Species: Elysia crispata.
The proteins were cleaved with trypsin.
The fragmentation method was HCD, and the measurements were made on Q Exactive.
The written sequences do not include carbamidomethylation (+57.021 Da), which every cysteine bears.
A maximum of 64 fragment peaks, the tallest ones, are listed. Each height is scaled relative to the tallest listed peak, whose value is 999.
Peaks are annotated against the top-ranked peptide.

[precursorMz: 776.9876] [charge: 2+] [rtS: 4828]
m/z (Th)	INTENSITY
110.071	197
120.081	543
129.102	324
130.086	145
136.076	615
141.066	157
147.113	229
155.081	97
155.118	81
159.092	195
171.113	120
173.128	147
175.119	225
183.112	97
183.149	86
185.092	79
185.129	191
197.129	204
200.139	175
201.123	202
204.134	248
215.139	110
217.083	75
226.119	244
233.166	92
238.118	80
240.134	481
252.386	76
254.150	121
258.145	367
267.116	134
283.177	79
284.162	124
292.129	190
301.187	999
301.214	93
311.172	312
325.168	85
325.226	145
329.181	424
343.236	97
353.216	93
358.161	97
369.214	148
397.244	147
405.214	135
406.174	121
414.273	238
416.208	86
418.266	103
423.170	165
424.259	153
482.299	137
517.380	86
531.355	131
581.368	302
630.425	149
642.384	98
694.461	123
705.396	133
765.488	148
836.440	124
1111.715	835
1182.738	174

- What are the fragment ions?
  y(1)-H2O = 129.102, y(1)-NH3 = 130.086, y(1) = 147.113, b(2) = 171.113, b(3)-H2O = 240.134, b(3) = 258.145, GSLA internal = 329.181, b(4)-H2O = 353.216, SLAP internal = 369.214, y(4) = 418.266, b(5)-H2O = 424.259, PSALL internal = 482.299, y(5) = 531.355, PSALLV internal = 581.368, y(6) = 630.425, y(11) = 1111.715, y(12) = 1182.738

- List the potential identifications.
  LGSLAPSALLVIASIK
Certainty: 0.99

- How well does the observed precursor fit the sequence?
  m/z (calc) = 776.9873; error = +0.4 ppm.

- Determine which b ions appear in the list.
  b2 and b3.

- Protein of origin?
  D-dopachrome decarboxylase (RRG08_065865, A0AAE1DUM5), residues 114 to 129.